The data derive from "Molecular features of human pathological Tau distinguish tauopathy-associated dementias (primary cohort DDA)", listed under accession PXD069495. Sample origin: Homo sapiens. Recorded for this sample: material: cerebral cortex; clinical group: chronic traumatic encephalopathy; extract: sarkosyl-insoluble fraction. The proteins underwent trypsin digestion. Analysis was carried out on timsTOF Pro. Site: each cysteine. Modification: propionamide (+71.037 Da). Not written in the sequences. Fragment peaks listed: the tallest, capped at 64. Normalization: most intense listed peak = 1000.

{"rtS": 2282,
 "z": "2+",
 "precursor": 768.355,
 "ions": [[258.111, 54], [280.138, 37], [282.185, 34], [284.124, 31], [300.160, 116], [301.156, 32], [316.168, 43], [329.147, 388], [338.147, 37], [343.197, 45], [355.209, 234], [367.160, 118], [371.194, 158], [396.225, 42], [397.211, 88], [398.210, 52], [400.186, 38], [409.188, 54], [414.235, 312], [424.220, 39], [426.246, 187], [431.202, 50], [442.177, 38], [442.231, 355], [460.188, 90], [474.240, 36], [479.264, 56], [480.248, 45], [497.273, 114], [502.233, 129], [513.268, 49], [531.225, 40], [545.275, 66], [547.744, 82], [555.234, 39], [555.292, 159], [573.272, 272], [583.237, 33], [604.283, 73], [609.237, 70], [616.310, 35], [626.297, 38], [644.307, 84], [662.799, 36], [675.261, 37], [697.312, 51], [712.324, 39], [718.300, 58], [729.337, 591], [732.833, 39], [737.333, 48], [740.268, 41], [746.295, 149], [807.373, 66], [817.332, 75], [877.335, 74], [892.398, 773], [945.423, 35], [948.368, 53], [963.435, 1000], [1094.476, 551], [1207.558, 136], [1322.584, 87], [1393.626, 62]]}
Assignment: AAADLMAYCEAHAK [99%]
Mods: only the fixed ones
Calculated monoisotopic mass: 1534.6908 Da
Matched intensity: 75%
Organism: Homo sapiens
Residues whose order the peaks leave open: H12-K14
Assigned peaks: 258.11 internal AAD; 280.14 internal AHA; 316.17 internal LMA; 329.15 b4; 338.15 internal EAH; 355.21 y3; 371.19 internal AADL; 414.24 a5; 424.22 b5-H2O; 426.25 y4; 442.23 b5; 545.28 a6; 547.74 y9++; 555.29 y5; 573.27 b6; 604.28 y10++; 616.31 a7; 626.30 b7-H2O; 644.31 b7; 697.31 y12++; 729.34 y6; 732.83 y13++; 807.37 b8; 892.40 y7; 945.42 y8-H2O; 963.44 y8; 1094.48 y9; 1207.56 y10; 1322.58 y11; 1393.63 y12